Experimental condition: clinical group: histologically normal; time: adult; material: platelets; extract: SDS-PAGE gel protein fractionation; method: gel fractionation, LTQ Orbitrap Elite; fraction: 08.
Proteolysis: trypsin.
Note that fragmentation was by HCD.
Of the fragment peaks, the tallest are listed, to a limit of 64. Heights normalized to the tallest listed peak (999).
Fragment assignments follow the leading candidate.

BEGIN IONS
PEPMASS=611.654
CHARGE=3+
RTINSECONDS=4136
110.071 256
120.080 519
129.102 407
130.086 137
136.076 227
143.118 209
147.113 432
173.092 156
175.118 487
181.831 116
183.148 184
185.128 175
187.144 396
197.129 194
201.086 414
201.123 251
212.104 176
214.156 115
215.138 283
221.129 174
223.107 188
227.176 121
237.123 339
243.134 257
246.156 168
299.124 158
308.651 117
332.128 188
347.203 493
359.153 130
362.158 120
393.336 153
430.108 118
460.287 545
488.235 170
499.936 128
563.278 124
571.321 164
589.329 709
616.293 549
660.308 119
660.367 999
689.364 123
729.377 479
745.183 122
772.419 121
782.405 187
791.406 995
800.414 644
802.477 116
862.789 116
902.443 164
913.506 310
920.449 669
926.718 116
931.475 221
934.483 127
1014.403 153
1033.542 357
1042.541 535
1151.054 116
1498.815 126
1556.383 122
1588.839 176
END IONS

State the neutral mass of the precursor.
Subtract 1.00728 from the m/z and multiply the result by 3: 1831.940 Da.

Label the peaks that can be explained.
int. TA at 173.092; y1 at 175.118; int. LA at 185.128; int. LT-28 at 187.144; int. LT-18 at 197.129; int. AE at 201.086; int. LT at 215.138; int. LE at 243.134; y2 at 246.156; b5^2 at 308.651; int. EMA at 332.128; y3 at 347.203; y4 at 460.287; b4 at 488.235; y5-18 at 571.321; y5 at 589.329; b5 at 616.293; y6 at 660.367; b6 at 729.377; a7 at 772.419; b7-18 at 782.405; y7 at 791.406; b7 at 800.414; y8-18 at 902.443; b8 at 913.506; y8 at 920.449; y9 at 1033.542; b9 at 1042.541

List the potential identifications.
KTQ[Deamidated]EQLALEMAELTAR
Estimated probability: 90%
Could also be: KTQEQ[Deamidated]LALEMAELTAR [5%]
The doubt is over which residue is modified.

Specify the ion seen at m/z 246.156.
m/z 246.156 is due to y2, that is, the last 2 residues (AR), charge 1+.

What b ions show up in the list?
b4, b5, b6, b7, b8 and b9.

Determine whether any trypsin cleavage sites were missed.
Total missed: 1 (after K1).